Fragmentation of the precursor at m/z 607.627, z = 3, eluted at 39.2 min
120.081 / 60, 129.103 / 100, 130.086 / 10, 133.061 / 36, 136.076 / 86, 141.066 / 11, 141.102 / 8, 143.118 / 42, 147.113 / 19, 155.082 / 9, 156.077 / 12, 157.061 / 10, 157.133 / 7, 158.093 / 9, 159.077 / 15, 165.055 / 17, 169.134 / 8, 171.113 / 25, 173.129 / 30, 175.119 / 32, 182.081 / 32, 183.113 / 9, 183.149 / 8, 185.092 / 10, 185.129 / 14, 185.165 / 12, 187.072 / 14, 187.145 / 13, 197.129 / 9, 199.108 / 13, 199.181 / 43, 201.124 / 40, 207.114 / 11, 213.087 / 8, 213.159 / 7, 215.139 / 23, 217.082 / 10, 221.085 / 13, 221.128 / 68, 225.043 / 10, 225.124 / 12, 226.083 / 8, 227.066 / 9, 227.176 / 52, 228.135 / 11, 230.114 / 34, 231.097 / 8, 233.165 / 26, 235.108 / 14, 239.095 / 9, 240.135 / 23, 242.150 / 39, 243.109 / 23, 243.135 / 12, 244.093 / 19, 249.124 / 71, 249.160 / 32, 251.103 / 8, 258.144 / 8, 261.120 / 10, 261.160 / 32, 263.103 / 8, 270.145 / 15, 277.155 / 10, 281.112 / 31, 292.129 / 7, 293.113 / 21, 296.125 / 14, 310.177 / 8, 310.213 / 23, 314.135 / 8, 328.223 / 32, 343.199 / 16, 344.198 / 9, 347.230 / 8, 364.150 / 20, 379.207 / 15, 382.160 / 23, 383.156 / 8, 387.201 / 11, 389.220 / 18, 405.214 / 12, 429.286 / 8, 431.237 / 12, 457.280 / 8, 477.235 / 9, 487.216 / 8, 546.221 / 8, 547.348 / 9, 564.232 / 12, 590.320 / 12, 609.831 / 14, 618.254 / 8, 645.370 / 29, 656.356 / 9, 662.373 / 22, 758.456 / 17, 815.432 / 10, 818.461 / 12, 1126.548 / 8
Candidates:
* TQQEMMDAQLTLQQR - 0.85
PTMs: none
Molecular formula: C73H125N23O27S2
Calculated monoisotopic mass: 1819.8557 Da
Matched intensity: 8%
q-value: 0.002
Source protein: NADH dehydrogenase [ubiquinone] 1 beta subcomplex subunit 7 (Ndufb7, Q9CR61)
Protein positions: 42-56
Observed mass: 1819.859 Da
Residues whose order the peaks leave open: T1-Q2, Q3-E4, M6-Q9, T11-L12
Interpreted peaks: 158.093 (y1-NH3), 175.119 (y1), 213.087 (b2-NH3), 230.114 (b2), 431.237 (y3), 487.216 (b4), 618.254 (b5), 645.370 (y5), 758.456 (y6)

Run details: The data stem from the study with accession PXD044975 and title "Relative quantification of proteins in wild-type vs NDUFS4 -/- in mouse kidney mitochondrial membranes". The sample under study is from Mus musculus. Conditions of this sample: material: kidney mitochondrial membranes; genotype: Ndufs4 knockout (-/-); health: Leigh syndrome model; time: age 4-5 weeks. The proteins underwent trypsin digestion. Spectra were acquired by HCD fragmentation; the instrument was Q Exactive HF.